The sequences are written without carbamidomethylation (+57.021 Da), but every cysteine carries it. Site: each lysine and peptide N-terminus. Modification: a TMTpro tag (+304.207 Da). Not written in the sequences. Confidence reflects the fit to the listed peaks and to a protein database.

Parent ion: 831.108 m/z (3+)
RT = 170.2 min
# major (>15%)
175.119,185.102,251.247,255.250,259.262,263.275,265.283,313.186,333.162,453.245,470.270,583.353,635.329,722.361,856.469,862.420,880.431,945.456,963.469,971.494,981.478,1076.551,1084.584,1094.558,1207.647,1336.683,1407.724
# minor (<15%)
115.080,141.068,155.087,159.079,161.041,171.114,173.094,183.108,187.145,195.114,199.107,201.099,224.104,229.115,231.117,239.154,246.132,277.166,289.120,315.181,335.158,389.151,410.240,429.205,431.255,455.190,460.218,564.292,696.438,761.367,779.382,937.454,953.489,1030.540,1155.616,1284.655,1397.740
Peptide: DGSASGTTLLEALDCILPPTR 99%
Formula: C100[13C]7H180N26[15N]2O37S | Calculated mass: 2490.2960 Da | Residues the ladder does not order: D1-S3, P18-T20
Ion assignments:
171.114,internal-PT-CO
175.119,y1+
195.114,internal-PP
199.107,internal-PT
229.115,internal-LD
453.245,y4-NH3+
470.270,y4+
564.292,b3+
583.353,y5+
635.329,b4+
696.438,y6+
722.361,b5+
761.367,b6-H2O+
779.382,b6+
856.469,y7+
862.420,b7-H2O+
880.431,b7+
953.489,y8-H2O+
963.469,b8-H2O+
971.494,y8+
981.478,b8+
1076.551,b9-H2O+
1084.584,y9+
1094.558,b9+
1155.616,y10+
1207.647,b10+
1284.655,y11+
1336.683,b11+
1397.740,y12+
1407.724,b12+

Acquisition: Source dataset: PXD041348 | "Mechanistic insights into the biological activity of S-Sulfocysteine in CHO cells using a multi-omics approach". Taxon: Cricetulus griseus. Experimental condition: run type: fraction series; strain: CHO-K1 GS; material: cells; extract: tryptic peptides, high pH reversed-phase fraction; fraction: fraction 3. The digestion used trypsin. Data were collected on timsTOF Pro.